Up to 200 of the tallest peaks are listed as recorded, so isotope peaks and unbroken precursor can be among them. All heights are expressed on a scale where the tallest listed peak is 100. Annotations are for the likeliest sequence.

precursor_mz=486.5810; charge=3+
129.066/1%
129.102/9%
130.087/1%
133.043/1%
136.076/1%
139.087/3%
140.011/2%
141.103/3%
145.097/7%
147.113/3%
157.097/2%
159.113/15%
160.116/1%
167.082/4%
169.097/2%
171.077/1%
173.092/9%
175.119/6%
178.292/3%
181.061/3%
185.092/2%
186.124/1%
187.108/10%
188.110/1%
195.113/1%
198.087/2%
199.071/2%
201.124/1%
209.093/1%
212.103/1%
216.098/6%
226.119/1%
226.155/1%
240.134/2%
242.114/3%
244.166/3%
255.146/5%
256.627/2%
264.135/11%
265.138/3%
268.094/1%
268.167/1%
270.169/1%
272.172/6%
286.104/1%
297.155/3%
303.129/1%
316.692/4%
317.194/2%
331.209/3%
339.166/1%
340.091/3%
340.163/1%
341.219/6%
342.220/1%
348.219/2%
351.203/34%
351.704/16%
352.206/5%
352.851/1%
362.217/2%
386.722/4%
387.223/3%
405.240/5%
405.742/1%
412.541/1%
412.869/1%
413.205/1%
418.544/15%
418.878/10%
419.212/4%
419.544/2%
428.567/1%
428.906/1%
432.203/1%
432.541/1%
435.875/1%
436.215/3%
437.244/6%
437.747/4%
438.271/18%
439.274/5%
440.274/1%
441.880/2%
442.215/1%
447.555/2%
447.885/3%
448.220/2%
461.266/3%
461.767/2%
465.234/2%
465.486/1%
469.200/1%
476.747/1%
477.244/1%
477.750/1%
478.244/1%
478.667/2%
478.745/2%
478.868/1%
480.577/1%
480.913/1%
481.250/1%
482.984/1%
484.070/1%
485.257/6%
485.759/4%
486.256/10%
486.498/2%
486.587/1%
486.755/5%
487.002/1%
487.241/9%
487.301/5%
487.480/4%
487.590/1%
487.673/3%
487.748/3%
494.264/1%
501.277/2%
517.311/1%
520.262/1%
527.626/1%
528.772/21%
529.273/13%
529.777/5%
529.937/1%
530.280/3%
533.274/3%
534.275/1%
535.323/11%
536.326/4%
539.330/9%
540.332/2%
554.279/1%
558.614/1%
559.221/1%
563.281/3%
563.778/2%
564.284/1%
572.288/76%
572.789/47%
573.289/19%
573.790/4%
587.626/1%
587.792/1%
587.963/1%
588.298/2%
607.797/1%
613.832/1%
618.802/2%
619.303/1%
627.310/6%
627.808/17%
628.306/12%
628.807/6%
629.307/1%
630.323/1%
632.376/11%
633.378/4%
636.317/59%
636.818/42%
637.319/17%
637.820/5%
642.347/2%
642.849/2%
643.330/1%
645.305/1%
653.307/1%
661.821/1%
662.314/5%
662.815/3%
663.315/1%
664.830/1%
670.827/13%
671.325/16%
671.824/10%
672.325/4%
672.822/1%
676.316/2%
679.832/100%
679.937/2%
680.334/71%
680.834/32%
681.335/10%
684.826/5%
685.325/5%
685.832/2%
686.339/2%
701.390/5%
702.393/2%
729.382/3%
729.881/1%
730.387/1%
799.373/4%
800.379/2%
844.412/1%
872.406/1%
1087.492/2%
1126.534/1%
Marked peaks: 679.832 y12 2+, 572.288 y10 2+, 680.334 y12 2+ 13C, 636.317 y11 2+, 572.789 y10 2+ 13C, 636.818 y11 2+ 13C, 680.834 y12 2+ 13C2, 528.772 y9 2+, 573.289 y10 2+ 13C2, 627.808 y11-NH3 2+, 637.319 y11 2+ 13C2, 671.325 y12-NH3 2+, 159.113 a2, 529.273 y9 2+ 13C, 670.827 y12-H2O 2+, 628.306 y11-NH3 2+ 13C, 187.108 b2, 671.824 y12-NH3 2+ 13C, 681.335 y12 2+ 13C3, 539.330 y5, 627.310 y11-H2O 2+, 216.098 int. SQ, 272.172 y2, 628.807 y11-NH3 2+ 13C2, 175.119 y1, 255.146 y2-NH3, 637.820 y11 2+ 13C3, 405.240 y7 2+, 529.777 y9 2+ 13C2, 573.790 y10 2+ 13C3, 672.325 y12-NH3 2+ 13C2, 297.155 b3-H2O, 563.281 y10-H2O 2+, 530.280 y9 2+ 13C3, 169.097 b2-H2O, 540.332 y5 13C, 348.219 y6 2+, 198.087 int. SQ-H2O, 563.778 y10-H2O 2+ 13C, 1087.492 b10, 268.167 int. PAV, 476.747 y8-NH3 2+, 477.244 y8-NH3 2+ 13C, 564.284 y10-H2O 2+ 13C2, 520.262 y9-NH3 2+, 303.129 int. SQS, 477.750 y8-NH3 2+ 13C2, 480.577 precursor-H2O 3+, 405.742 y7 2+ 13C, 481.250 precursor-H2O 3+ 13C2, 629.307 y11-NH3 2+ 13C3, 133.043 C(cam) immonium, 1126.534 y10-NH3, 186.124 y3 2+, 672.822 y12-NH3 2+ 13C3, 188.110 b2 13C, 270.169 y5 2+, 480.913 precursor-H2O 3+ 13C, 160.116 a2 13C
Ranking:
#1 VSQSSC(cam)NRPAVPR (99%)
Formula: C58H100N22O20S
Theoretical neutral mass: 1456.7205 Da
Precursor error: +0.5 ppm
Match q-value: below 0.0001
Order not fixed by the main ion series: S5-C6, P9-A10

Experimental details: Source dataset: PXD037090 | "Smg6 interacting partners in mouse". The origin of the sample is Mus musculus. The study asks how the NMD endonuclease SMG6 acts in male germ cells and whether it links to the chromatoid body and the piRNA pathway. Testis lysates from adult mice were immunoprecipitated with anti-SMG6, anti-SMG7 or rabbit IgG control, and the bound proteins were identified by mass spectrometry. Recorded for this sample: material: chromatoid body from testis; genotype: control (Smg6 floxed, Ngn3-Cre negative); extract: DDX4 immunoprecipitation (chromatoid body isolation). For digestion, trypsin was used. Setup: LTQ Orbitrap Elite, HCD.